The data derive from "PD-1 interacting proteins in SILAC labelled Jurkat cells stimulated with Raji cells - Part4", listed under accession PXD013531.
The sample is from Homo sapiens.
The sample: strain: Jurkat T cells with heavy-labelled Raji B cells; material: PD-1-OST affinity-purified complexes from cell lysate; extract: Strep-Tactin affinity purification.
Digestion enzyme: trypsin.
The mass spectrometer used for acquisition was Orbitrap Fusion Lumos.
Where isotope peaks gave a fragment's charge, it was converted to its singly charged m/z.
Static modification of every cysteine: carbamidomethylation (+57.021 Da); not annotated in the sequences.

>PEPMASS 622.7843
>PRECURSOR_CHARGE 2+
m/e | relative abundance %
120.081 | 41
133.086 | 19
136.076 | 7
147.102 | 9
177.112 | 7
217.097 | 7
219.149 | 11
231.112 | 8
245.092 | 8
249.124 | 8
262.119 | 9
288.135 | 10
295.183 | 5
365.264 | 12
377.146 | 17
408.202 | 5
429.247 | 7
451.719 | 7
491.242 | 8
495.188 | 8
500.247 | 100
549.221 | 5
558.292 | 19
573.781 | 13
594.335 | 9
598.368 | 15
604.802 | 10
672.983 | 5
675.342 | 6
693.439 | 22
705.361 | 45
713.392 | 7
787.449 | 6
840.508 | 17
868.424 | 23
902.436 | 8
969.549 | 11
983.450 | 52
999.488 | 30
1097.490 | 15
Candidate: FNDYFEFPR(+10) (0.99)
PTMs: a heavy SILAC label on R9 | Theoretical neutral mass: 1243.5537 Da | Explained intensity: 39% | Bond coverage: 6 of 8 | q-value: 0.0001 | Precursor neutral mass: 1243.554 Da | Stretches of unproven order: F7-R9
Interpreted peaks: 120.081 = F immonium | 136.076 = Y immonium | 245.092 = b2-NH3 | 262.119 = b2 | 377.146 = b3 | 429.247 = y3 | 558.292 = y4 | 705.361 = y5 | 868.424 = y6 | 983.450 = y7 | 1097.490 = y8